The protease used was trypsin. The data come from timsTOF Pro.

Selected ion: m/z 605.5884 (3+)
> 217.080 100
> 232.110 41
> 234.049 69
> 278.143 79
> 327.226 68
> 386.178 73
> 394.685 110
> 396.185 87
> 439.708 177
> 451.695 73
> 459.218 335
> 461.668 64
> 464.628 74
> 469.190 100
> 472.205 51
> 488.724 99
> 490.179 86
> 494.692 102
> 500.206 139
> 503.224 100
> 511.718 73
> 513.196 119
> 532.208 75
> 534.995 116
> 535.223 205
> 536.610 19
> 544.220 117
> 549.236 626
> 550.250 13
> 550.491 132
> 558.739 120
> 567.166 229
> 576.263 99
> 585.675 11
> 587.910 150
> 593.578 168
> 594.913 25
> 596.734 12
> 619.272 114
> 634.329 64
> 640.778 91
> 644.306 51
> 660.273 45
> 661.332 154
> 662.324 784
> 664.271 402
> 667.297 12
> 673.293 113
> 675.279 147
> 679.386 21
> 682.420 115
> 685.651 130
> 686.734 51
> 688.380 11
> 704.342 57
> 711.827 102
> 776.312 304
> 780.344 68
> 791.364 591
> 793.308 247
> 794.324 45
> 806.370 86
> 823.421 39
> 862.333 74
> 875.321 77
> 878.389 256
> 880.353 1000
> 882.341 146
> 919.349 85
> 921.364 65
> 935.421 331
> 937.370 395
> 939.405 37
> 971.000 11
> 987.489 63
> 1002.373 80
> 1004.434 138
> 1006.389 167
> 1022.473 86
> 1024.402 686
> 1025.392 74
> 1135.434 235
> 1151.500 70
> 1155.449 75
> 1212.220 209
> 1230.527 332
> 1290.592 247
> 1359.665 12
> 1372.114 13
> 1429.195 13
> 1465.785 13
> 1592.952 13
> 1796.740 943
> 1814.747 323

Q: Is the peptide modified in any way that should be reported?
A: Negative.

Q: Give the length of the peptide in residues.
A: 15 residues.

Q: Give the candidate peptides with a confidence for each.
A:
1. YRNDLESGSEEFTHM | 99%

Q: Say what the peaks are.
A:
int ES 217.080
int RND 386.178
b6++ 396.185
b7++ 439.708
b8-H2O++ 459.218
y8++ 469.190
int NDLE 472.205
b9-NH3++ 503.224
b4-NH3 532.208
y4 535.223
b4 549.236
b10++ 576.263
a5 634.329
b11++ 640.778
b5-H2O 644.306
b5 662.324
y5 664.271
b6 791.364
y6 793.308
y7-H2O 862.333
b7 878.389
y7 880.353
y8-H2O 919.349
b8 935.421
y8 937.370
b9-H2O 1004.434
y9-H2O 1006.389
b9 1022.473
y9 1024.402
y10-H2O 1135.434
b10 1151.500

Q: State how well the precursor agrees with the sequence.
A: Theoretical m/z = 605.5932, thus error = -7.9 ppm.

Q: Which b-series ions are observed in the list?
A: b4, b5, b6, b7, b8, b9, b10 and b11.

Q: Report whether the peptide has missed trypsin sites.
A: 1 skipped, after R2.

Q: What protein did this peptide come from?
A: Chitin synthase (PDIGIT_LOCUS3280, A0A9W4U8R6), residues 177 to 191.